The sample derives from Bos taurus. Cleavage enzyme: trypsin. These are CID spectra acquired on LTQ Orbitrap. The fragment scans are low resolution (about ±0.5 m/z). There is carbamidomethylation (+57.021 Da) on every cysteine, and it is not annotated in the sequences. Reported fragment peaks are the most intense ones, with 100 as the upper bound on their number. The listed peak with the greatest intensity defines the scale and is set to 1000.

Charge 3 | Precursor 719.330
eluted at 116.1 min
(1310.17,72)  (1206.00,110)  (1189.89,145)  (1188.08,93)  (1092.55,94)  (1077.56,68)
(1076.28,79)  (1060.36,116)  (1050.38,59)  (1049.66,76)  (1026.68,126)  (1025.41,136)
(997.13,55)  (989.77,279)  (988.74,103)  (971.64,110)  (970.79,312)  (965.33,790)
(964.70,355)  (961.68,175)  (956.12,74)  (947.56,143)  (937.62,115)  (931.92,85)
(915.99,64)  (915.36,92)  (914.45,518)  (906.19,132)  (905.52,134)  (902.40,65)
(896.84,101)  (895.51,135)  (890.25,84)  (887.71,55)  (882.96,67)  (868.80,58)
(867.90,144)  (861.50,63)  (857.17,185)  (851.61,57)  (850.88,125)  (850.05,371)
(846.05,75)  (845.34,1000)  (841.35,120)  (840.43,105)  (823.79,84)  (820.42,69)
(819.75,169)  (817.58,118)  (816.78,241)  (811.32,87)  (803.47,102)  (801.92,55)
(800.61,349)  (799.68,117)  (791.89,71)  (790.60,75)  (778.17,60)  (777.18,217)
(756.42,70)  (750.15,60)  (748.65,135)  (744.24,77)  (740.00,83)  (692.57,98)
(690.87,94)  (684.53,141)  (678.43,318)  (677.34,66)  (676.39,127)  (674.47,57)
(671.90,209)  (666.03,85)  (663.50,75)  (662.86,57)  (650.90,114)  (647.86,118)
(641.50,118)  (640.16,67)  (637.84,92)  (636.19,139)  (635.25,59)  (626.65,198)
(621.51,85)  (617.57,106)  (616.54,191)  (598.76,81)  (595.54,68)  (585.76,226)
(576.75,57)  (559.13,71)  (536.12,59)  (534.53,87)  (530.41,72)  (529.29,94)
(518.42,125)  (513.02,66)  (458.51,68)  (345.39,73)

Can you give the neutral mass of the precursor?
Mass (neutral) 2154.968 Da, computed as (m/z − 1.00728) × 3.

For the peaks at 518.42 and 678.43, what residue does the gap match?
Subtraction gives 160.01, which matches the residue mass of cysteine (C) with carbamidomethylation (160.03).

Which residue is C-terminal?
K (lysine).

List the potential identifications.
NLTDLGKFCGLCVCPCNK
Assignment confidence: 0.99

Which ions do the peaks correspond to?
ion	m/z
y4	518.42
y5	678.43
y6	777.18
y8	1050.38
y13^2	800.61
y14^2	857.17
y15^2	914.45
y16^2	965.33
b9	1049.66
b13^2	740.00
b14^2	819.75
y6 13C	778.17

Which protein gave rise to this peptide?
Synaptosomal-associated protein 25 (SNAP25, Q17QQ3), residues 77 to 94.

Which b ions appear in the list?
b9, b13 and b14.

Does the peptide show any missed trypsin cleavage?
Uncut after K7; total 1.